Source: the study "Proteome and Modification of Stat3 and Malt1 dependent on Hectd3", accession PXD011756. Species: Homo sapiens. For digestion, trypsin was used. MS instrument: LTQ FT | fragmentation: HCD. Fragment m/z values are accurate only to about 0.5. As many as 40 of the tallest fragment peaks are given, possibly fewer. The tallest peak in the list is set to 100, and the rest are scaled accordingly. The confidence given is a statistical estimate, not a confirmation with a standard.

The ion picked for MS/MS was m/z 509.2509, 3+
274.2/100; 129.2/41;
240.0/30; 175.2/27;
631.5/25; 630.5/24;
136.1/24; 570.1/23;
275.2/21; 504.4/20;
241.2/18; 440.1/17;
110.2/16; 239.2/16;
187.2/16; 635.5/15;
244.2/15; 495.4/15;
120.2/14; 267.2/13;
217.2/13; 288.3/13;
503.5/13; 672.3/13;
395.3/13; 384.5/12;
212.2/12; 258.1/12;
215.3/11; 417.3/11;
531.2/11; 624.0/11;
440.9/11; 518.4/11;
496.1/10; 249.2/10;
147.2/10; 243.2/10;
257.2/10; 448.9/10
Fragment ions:
* 274.2 = y(2)+
* 129.2 = b(2)++
* 175.2 = y(1)+
* 631.5 = y(5)+
* 630.5 = b(5)+
* 570.1 = y(9)++
* 110.2 = Imm-H
* 239.2 = b(2)-H2O+
* 635.5 = y(10)++
* 503.5 = parent-H2O+++
* 518.4 = y(4)+
Candidate: QQMLEQHLQ(+0.98)DVR (moderate, 75%); or QQMLEQ(+0.98)HLQDVR (very weak, 10%); or Q(+0.98)QMLEQHLQDVR (very weak, 5%)
The doubt is over which residue is modified.